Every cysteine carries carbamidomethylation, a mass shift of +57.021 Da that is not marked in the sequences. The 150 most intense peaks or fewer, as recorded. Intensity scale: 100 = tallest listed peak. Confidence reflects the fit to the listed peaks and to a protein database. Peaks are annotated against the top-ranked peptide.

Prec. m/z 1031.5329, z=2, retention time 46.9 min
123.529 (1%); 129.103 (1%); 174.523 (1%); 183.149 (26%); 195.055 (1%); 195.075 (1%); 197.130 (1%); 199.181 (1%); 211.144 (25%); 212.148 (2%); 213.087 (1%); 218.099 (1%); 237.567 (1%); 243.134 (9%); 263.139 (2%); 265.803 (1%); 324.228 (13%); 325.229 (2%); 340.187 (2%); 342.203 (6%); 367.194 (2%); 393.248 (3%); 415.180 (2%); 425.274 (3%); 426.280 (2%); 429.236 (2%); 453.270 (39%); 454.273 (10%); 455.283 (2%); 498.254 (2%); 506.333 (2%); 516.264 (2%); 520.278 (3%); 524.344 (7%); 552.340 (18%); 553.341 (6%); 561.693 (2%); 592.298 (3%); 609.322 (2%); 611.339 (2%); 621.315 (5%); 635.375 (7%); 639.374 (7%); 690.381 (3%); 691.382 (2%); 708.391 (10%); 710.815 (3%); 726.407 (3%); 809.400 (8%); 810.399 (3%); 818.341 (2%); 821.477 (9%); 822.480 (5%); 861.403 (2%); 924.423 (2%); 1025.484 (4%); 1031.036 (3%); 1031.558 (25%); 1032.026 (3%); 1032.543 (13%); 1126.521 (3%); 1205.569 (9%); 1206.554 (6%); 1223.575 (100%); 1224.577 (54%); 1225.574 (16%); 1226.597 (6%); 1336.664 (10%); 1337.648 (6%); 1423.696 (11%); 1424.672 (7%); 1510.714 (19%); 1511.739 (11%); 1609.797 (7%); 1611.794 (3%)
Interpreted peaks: y5 (520.278) | y6 (621.315) | y8 (809.400) | y9 (924.423) | y10 (1025.484) | y11 (1126.521) | y12 (1223.575) | y13 (1336.664) | y14 (1423.696) | y15 (1510.714) | y16 (1609.797) | b2 (211.144) | b3 (324.228) | b4 (453.270) | b5 (552.340) | b6 (639.374) | b7 (726.407) | y1-H2O (129.103) | y12-H2O (1205.569) | y12-NH3 (1206.554) | y17-NH3++ (861.403) | b7-H2O (708.391) | b8-H2O (821.477) | a2 (183.149) | a4 (425.274) | a5 (524.344) | internal-LE (243.134) | internal-LEV (342.203) | internal-PTTN[+0.9840] (415.180) | internal-LEVS (429.236) | internal-ILEV (455.283) | b2 isotope (212.148) | b3 isotope (325.229) | a4 isotope (426.280) | b4 isotope (454.273) | b5 isotope (553.341) | y8 isotope (810.399) | b8-H2O isotope (822.480) | y12 isotope (1224.577) | y12 2nd isotope (1225.574)
Peptide: PILEVSSLPTTN[+0.9840]STTNSATK
How sure: secure
Modifications: deamidation on N12
Elemental formula: C87H148N22O35
Monoisotopic mass: 2061.0477 Da
Precursor error: +1.7 ppm
Bonds covered: 13 of 19
Protein match: Plasma protease C1 inhibitor (SERPING1, P05155)
Location: 58-77
Species: Homo sapiens
Neutral mass: 2061.051 Da

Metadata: Taxonomy: Homo sapiens. Note that fragmentation was by HCD.